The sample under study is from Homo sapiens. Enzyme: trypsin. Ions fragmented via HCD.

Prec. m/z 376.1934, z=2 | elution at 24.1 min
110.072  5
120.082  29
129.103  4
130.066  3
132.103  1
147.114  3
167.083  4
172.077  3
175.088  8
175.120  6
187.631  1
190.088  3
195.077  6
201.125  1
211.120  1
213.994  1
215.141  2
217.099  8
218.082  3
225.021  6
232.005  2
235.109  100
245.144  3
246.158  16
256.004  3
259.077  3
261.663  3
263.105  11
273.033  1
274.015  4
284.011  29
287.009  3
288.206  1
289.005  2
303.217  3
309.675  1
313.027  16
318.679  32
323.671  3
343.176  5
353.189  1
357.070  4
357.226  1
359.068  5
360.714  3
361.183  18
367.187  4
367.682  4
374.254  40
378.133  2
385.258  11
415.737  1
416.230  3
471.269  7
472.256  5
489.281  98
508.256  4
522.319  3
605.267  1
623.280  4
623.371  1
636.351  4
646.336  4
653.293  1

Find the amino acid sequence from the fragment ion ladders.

The 2+ precursor at m/z 376.1934 corresponds to a neutral mass of 750.372 Da.

y series, C-terminal residue first, counted from water plus a proton (19.018):
y1 147.114: +128.096 = K
y2 303.217: +156.103 = R
y3 374.254: +71.037 = A
y4 489.281: +115.027 = D
y5 636.351: +147.070 = F
Delta mass, final y ion to intact peptide (MH+): 115.03 = D

b-ion series, N-terminus onward, starting at 1.007 (a proton):
b2 263.105: +262.098 = a gap, perhaps D + F, or M + M
b3 378.133: +115.028 = D
b5 605.267: +227.134 = a gap, perhaps A + R, or L/I + N, or Q + V
Between the last b ion and the whole peptide (MH+ - H2O): 128.10 = K

The peptide matched here is DFDARK; its mass is calculated as 750.366 Da.

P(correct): 95%
Annotation: 235.11 -> a2; 489.28 -> y4; 374.25 -> y3; 318.68 -> y5(2+); 120.08 -> imm F; 263.11 -> b2; 471.27 -> y4-H2O; 472.26 -> y4-NH3; 343.18 -> internal DAR; 367.19 -> prec-H2O(2+); 129.10 -> y1-H2O; 636.35 -> y5; 367.68 -> prec-NH3(2+); 245.14 -> y4(2+); 303.22 -> y2; 147.11 -> y1; 378.13 -> b3; 357.23 -> y3-NH3; 309.68 -> y5-H2O(2+); 605.27 -> b5